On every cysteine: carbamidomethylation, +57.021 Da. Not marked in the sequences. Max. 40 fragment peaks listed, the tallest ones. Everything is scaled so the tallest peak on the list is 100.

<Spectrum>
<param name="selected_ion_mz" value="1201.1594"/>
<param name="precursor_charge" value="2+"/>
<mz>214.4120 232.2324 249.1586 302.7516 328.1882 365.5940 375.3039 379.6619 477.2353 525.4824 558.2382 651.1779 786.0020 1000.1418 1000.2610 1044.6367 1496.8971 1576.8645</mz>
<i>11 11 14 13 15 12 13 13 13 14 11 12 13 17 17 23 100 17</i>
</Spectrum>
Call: YIAEEGIEPELIAVSLLDIVSK (weak, 60%); something unlisted (weak, 40%)
Annotation: y10 = 1044.6367, y14 = 1496.8971, b4 = 477.2353, a2 = 249.1586, int(DIV) = 328.1882

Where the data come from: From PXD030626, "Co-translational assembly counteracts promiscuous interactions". Material from Saccharomyces cerevisiae was analysed. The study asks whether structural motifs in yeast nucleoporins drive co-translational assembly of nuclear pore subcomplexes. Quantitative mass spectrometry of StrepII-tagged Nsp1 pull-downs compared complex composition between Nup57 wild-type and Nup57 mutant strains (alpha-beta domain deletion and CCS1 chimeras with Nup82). Sample details: material: affinity pull-down eluate. Protein cleavage by trypsin. MS/MS acquired on Orbitrap Fusion Lumos. Fragments with a clear isotope pattern were recalculated as singly charged ions.